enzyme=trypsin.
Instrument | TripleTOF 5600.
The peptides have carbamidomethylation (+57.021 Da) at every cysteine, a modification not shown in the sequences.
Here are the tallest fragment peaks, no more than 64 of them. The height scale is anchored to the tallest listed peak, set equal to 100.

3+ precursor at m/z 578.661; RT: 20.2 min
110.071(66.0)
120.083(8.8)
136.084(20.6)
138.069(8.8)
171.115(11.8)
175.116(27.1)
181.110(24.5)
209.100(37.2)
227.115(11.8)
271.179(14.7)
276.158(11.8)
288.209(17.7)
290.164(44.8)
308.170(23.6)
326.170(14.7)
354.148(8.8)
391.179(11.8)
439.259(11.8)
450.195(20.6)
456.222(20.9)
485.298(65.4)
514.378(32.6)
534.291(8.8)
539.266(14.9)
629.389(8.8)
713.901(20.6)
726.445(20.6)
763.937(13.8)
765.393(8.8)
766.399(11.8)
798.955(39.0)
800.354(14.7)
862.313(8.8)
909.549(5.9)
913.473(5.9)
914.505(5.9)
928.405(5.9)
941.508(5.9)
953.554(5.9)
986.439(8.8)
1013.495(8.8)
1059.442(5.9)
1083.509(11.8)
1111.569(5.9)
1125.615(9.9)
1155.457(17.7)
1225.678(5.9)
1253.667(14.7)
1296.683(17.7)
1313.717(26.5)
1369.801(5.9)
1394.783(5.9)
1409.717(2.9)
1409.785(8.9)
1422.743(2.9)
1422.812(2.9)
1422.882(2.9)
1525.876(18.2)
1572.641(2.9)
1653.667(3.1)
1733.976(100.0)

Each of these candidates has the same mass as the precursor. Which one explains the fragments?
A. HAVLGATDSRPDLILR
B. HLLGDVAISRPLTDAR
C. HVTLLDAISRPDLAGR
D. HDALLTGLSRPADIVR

A fits best.

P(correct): 0.99
Fragment assignments:
y1	175.12
y2	288.21
y4	514.38
y5	629.39
y6	726.45
y8++	485.30
y12	1313.72
y13++	713.90
y14	1525.88
y15++	798.96
b2	209.10
b3	308.17
b8	765.39
y2-NH3	271.18
y9-NH3++	534.29
y12-NH3	1296.68
y13-NH3	1409.79
b3-H2O	290.16
a2	181.11
PDL internal	326.17
DSRP internal	456.22
immonium H	110.07